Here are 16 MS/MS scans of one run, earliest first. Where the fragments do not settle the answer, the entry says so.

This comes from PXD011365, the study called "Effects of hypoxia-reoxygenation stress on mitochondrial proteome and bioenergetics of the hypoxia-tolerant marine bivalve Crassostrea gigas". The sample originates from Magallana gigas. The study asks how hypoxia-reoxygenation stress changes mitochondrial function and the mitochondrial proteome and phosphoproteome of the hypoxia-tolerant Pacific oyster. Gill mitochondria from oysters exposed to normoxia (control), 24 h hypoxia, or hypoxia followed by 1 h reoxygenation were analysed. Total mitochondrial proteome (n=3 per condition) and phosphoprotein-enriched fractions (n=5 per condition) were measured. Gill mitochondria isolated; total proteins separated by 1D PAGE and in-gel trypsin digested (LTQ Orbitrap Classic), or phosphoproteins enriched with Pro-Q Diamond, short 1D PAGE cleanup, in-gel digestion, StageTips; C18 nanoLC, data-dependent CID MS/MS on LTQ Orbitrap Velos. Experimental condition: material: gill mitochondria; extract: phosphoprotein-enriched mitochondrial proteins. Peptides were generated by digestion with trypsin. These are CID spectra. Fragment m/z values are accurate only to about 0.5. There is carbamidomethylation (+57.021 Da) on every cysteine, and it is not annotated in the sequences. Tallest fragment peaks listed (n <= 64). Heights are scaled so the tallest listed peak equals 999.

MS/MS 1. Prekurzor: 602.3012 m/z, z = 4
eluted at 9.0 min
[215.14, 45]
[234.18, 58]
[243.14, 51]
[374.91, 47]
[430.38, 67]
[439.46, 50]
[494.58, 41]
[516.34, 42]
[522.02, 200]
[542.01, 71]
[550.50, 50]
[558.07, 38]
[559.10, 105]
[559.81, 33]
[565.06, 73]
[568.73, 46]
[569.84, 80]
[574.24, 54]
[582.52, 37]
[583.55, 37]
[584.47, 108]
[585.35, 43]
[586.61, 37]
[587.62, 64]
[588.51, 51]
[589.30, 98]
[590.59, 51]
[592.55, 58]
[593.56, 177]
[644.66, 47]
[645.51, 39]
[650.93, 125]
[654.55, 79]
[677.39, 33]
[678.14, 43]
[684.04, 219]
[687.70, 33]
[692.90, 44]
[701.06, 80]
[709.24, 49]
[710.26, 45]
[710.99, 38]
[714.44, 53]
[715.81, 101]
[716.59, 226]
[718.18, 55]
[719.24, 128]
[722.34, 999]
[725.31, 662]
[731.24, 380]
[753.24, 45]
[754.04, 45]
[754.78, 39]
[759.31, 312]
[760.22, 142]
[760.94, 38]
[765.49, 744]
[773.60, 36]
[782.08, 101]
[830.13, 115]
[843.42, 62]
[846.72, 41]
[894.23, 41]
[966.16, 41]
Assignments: none
Candidate: not identified
Precursor neutral mass: 2405.176 Da

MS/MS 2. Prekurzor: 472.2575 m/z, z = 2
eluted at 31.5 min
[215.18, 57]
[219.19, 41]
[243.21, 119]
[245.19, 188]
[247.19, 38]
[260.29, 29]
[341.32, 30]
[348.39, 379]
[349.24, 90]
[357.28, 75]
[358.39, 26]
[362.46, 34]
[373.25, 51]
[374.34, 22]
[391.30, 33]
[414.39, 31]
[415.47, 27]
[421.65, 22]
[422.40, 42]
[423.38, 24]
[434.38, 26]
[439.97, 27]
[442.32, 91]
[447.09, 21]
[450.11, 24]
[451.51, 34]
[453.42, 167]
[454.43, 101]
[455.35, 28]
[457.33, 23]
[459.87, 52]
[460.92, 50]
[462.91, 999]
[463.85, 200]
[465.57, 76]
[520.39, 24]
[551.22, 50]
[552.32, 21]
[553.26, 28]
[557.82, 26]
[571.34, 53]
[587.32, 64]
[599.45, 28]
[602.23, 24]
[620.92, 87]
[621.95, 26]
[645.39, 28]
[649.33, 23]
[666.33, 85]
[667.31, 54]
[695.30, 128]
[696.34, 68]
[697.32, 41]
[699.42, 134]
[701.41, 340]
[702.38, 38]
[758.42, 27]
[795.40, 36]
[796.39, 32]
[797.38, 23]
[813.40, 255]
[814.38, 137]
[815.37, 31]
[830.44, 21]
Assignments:
mz,ion
260.29,y2 +IK
701.41,y6
830.44,y7 +E
243.21,b2 +LE
813.40,y7-NH3
666.33,b6-H2O
215.18,a2
462.91,precursor-H2O++
702.38,y6 M+1
814.38,y7-NH3 M+1
Candidate: LENETPIK (0.70)
Precursor neutral mass: 942.500 Da

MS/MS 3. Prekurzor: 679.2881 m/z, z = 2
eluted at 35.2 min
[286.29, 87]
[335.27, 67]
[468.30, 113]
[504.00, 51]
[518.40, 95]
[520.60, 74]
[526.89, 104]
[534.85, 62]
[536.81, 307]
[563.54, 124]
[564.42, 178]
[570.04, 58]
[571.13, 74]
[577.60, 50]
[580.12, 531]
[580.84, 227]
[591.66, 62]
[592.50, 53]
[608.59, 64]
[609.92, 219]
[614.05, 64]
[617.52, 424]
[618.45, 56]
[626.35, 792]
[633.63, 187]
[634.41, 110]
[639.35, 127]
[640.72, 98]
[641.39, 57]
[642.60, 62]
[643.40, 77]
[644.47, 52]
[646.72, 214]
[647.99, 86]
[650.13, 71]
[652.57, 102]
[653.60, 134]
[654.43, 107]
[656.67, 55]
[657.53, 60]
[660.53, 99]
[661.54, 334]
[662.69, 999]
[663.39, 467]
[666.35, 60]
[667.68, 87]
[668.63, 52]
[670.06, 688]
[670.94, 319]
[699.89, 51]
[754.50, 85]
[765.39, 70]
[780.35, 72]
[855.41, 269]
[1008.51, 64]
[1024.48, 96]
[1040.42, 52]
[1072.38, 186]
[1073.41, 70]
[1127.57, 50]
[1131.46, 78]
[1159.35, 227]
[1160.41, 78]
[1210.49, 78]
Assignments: none
Candidate: unassigned
Precursor neutral mass: 1356.562 Da

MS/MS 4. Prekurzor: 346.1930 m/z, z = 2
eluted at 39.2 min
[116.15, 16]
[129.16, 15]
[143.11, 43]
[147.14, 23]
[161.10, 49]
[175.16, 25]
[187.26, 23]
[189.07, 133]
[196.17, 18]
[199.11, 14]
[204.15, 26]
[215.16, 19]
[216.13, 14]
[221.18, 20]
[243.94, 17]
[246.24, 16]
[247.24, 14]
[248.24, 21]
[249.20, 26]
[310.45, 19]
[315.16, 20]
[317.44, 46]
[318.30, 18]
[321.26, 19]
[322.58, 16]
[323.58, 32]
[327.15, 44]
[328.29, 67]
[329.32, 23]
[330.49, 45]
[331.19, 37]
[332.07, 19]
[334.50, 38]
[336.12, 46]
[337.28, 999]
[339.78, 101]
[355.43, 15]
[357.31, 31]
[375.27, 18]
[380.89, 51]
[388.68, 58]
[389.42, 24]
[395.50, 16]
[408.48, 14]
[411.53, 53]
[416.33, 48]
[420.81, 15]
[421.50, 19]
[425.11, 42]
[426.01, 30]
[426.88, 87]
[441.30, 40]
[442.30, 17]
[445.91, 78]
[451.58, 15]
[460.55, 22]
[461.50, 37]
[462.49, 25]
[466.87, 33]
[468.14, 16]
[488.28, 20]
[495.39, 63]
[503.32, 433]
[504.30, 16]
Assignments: none
Candidate: unidentified
Precursor neutral mass: 690.371 Da

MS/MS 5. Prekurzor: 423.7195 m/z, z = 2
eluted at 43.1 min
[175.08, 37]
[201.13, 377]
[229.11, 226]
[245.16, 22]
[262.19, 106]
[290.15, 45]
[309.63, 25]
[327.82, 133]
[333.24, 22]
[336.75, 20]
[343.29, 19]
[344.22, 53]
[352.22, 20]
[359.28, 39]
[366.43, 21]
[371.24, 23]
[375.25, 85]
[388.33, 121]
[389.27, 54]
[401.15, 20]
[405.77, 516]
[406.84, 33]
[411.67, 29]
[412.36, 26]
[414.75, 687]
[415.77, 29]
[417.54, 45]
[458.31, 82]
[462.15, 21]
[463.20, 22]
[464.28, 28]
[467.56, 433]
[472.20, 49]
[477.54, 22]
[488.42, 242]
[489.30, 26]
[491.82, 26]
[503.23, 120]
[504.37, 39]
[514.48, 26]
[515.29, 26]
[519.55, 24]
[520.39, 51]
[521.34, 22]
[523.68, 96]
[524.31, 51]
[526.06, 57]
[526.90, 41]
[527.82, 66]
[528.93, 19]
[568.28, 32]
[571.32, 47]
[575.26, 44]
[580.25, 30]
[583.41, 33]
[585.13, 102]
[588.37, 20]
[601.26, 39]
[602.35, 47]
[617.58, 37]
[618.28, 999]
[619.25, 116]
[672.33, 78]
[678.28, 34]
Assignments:
mz,ion
175.08,y1 +R
262.19,y2 +S
375.25,y3 +L
503.23,y4 +Q
618.28,y5 +D
229.11,b2 +DI
344.22,b3 +D
472.20,b4 +Q
672.33,b6 +LS
245.16,y2-NH3
601.26,y5-NH3
568.28,b5-NH3
201.13,a2
414.75,precursor-H2O++
504.37,y4 M+1
619.25,y5 M+1
Candidate: DIDQLSR (0.85)
Calculated monoisotopic mass: 845.4243 Da
Share of listed intensity explained: 50%
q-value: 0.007
Precursor neutral mass: 845.424 Da
Order taken from the database: D1-I2

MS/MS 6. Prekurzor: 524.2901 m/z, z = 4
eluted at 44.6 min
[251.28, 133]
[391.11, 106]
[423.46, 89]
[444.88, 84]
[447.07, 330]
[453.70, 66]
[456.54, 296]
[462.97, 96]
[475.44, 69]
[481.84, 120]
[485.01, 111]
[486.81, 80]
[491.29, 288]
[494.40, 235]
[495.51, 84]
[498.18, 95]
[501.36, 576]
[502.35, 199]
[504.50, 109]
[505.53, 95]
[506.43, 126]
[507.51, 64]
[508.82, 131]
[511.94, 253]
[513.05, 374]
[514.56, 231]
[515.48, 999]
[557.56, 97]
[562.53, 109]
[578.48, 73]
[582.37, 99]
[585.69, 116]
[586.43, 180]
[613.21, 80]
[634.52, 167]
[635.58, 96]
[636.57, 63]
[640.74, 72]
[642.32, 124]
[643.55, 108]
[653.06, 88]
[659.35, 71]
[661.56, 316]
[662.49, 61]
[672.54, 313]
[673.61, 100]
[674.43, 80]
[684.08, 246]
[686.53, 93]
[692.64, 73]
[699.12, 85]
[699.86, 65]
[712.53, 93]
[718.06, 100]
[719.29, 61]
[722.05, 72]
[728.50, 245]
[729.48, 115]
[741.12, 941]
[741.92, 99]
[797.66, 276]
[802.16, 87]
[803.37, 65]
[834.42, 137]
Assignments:
mz,ion
501.36,y5
728.50,y8 +GGI
462.97,y10++ +PV
653.06,y13++ +HQD
634.52,b12++
684.08,b13++ +V
712.53,b14++ +G
741.12,b15++ +G
797.66,b16++ +I
502.35,y5 M+1
729.48,y8 M+1
Candidate: GHLKPLGSHQDPVGGIPVTGK (0.45)
Precursor neutral mass: 2093.131 Da

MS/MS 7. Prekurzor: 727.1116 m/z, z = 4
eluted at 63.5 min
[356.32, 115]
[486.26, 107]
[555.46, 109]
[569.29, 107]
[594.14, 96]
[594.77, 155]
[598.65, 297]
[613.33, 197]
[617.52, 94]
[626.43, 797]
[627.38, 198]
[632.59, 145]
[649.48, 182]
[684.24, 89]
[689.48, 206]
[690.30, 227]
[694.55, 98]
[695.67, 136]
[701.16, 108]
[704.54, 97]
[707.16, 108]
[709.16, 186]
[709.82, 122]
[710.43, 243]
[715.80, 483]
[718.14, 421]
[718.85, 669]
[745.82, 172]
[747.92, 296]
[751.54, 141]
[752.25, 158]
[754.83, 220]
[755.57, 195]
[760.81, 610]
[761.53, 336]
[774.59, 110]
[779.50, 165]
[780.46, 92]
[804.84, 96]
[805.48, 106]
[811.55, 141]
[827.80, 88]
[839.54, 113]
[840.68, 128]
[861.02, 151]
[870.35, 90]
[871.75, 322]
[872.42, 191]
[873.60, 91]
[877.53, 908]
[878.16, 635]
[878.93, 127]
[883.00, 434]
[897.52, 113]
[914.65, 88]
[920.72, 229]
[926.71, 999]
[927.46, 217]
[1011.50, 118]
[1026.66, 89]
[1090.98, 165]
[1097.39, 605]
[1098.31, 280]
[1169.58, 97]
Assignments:
mz,ion
569.29,y5
626.43,y6 +G
839.54,y8 +NV
1011.50,y10 +GD
811.55,y15++
715.80,y20+++
877.53,y24+++
926.71,y25+++ +F
486.26,b4
761.53,b6 +CD
897.52,b15++
1090.98,b19++
760.81,b20+++ +V
883.00,b24+++
627.38,y6 M+1
Candidate: KFPLCDGSHNKHNEETGDNVGPLVLK (0.95)
Calculated monoisotopic mass: 2904.4188 Da
Share of listed intensity explained: 38%
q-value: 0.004
Precursor neutral mass: 2904.417 Da
Order taken from the database: P3-L4, C5-D6, G7-K11, H12-E15, G17-D18, P22-V24, L25-K26

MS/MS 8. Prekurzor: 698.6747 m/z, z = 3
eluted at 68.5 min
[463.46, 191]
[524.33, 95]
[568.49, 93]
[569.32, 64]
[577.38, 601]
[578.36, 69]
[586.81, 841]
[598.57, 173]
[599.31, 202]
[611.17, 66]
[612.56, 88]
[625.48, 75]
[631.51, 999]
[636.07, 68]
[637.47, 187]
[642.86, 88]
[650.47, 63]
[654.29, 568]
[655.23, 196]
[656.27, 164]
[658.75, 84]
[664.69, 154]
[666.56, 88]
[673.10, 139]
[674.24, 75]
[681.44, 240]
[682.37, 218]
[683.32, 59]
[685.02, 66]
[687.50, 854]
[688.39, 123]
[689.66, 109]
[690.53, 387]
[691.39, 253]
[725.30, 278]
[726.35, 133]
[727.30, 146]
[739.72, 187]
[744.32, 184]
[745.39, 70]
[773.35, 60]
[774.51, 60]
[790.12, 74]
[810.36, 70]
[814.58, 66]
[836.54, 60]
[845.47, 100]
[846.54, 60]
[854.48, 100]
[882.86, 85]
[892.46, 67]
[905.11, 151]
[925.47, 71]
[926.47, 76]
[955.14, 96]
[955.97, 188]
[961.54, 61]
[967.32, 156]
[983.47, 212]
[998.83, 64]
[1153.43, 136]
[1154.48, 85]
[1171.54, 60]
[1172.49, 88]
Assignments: none
Candidate: not identified
Precursor neutral mass: 2093.002 Da

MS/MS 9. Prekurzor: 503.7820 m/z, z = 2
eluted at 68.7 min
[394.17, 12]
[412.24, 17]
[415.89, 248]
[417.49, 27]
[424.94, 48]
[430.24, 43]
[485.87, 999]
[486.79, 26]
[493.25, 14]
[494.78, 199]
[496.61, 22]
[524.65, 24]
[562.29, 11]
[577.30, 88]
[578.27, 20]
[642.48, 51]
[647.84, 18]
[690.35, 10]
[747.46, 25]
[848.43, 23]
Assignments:
mz,ion
577.30,y5
747.46,y7 +GL
848.43,y8 +T
424.94,y8++
430.24,b5
415.89,y8-H2O++
412.24,b5-H2O
494.78,precursor-H2O++
578.27,y5 M+1
Candidate: ASTGLPSFVK (0.90)
Calculated monoisotopic mass: 1005.5495 Da
Share of listed intensity explained: 37%
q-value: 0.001
Precursor neutral mass: 1005.549 Da
Order taken from the database: A1-S2, G4-L5, P6-K10

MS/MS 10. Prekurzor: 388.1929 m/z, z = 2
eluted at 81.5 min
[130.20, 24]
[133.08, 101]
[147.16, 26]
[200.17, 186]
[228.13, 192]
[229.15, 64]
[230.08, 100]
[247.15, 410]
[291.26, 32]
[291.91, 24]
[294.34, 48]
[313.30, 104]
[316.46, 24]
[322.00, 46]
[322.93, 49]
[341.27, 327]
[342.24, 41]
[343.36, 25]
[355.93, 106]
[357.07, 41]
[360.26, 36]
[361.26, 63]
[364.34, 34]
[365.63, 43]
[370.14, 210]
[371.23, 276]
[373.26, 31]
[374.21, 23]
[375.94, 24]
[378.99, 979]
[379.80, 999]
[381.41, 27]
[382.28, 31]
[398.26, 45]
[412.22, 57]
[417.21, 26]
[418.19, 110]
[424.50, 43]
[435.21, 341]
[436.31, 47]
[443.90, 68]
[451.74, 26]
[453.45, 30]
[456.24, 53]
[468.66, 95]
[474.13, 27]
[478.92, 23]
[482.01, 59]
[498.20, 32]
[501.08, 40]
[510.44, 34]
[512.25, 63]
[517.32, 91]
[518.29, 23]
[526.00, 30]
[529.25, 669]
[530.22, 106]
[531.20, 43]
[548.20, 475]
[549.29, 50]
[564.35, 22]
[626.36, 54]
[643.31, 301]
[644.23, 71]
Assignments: none
Candidate: no peptide assigned
Precursor neutral mass: 774.371 Da

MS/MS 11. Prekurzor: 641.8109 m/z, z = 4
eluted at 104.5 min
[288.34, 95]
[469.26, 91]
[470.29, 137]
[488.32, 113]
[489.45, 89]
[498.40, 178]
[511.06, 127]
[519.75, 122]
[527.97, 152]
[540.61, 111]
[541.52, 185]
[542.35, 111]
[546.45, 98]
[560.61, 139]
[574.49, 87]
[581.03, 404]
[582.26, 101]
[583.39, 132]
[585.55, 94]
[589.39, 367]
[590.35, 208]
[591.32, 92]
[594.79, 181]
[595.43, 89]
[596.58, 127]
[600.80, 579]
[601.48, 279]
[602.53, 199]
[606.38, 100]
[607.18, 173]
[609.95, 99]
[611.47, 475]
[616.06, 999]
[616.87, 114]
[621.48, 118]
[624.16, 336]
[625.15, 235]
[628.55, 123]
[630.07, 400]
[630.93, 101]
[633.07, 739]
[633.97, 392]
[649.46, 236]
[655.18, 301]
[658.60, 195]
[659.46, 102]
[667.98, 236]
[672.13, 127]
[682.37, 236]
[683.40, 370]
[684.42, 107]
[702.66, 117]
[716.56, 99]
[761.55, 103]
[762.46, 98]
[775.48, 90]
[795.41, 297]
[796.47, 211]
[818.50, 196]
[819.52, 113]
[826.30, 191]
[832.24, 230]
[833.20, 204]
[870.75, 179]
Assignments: none
Candidate: no peptide assigned
Precursor neutral mass: 2563.214 Da

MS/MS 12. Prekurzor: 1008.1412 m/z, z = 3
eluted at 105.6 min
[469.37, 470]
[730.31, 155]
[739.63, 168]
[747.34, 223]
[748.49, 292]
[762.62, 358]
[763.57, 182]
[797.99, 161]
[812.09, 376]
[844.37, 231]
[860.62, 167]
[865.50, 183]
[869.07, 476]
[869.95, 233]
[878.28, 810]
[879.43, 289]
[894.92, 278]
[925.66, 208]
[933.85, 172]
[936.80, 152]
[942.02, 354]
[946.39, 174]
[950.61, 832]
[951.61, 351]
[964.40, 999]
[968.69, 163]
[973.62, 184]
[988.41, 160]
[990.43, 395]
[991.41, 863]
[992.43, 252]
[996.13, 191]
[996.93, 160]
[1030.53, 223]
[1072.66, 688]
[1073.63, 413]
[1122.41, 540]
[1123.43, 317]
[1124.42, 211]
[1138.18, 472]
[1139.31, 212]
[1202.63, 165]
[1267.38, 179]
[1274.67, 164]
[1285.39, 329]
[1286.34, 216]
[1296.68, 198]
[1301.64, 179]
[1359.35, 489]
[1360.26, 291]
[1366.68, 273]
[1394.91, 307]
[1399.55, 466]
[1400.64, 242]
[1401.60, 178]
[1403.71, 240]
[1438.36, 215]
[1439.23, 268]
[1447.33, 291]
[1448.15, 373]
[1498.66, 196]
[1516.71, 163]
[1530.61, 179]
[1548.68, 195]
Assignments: none
Candidate: no reliable match
Precursor neutral mass: 3021.402 Da

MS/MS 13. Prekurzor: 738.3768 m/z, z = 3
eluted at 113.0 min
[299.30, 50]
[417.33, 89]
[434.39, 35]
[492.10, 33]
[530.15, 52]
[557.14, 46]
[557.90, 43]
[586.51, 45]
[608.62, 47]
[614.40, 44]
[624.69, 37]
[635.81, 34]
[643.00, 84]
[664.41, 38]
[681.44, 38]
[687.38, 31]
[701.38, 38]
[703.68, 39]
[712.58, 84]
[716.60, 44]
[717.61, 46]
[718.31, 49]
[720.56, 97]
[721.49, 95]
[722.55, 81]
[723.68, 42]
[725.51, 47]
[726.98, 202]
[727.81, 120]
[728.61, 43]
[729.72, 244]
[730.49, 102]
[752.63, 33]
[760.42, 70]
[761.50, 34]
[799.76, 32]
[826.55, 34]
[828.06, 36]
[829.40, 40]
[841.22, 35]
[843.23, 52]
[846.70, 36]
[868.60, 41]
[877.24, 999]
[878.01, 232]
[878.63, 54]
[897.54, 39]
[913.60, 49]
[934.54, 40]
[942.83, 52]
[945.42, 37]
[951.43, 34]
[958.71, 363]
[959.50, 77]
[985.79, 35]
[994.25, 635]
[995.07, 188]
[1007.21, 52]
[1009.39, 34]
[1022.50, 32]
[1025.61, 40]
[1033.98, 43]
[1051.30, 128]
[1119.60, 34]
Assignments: none
Candidate: no reliable match
Precursor neutral mass: 2212.109 Da

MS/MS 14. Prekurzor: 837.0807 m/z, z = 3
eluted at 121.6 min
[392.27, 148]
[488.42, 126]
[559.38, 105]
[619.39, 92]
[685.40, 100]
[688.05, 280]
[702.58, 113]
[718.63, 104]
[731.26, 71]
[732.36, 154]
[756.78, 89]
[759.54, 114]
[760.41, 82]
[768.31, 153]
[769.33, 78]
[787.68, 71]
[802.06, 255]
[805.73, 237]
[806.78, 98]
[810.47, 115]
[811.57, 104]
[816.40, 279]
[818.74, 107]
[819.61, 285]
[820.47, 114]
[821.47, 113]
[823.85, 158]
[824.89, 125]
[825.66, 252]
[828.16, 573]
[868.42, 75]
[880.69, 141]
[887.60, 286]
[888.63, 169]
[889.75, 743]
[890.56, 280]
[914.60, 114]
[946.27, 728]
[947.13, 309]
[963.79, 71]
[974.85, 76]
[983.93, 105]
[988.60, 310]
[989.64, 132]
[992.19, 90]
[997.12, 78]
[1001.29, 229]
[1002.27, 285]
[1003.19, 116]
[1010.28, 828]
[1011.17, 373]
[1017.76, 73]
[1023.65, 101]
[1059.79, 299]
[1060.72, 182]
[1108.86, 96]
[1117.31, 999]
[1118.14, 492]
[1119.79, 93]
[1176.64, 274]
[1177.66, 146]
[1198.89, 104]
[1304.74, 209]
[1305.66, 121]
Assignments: none
Candidate: unassigned
Precursor neutral mass: 2508.220 Da

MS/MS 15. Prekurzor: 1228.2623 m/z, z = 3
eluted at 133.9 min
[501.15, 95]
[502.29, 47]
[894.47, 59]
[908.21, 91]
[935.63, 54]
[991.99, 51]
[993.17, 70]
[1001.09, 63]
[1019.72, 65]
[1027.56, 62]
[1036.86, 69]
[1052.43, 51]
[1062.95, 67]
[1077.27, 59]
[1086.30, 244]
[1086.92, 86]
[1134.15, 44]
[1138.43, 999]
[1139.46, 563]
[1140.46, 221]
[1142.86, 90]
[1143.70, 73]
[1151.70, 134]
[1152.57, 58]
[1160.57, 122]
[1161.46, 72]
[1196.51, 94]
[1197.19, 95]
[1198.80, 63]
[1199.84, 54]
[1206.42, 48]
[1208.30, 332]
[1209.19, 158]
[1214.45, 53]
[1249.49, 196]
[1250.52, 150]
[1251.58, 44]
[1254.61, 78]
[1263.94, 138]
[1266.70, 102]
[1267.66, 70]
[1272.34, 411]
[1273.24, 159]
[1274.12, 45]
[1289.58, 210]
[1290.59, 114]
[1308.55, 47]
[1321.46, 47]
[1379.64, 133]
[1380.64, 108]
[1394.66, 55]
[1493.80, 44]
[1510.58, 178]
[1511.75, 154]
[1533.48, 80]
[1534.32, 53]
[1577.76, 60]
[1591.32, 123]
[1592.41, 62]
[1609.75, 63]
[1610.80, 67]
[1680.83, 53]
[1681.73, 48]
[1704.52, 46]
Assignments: none
Candidate: unidentified
Precursor neutral mass: 3681.765 Da

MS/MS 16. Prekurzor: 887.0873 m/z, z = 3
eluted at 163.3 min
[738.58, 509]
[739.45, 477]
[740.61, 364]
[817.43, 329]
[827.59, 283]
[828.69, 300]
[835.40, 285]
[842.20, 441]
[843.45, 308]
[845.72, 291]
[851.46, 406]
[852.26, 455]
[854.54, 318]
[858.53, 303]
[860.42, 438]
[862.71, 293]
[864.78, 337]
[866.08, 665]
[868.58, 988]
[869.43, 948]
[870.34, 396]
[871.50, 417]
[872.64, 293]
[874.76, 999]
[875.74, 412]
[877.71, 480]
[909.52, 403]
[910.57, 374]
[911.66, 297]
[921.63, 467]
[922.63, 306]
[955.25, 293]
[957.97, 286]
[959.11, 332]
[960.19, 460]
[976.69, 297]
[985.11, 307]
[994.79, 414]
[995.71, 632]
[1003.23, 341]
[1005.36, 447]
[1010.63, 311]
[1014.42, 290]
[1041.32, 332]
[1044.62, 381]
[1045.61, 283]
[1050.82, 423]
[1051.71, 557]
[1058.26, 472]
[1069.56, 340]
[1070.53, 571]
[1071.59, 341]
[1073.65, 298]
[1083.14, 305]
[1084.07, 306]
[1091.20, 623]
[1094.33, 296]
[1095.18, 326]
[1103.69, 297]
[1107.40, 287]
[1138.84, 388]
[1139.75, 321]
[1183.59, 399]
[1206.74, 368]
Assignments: none
Candidate: no reliable match
Precursor neutral mass: 2658.240 Da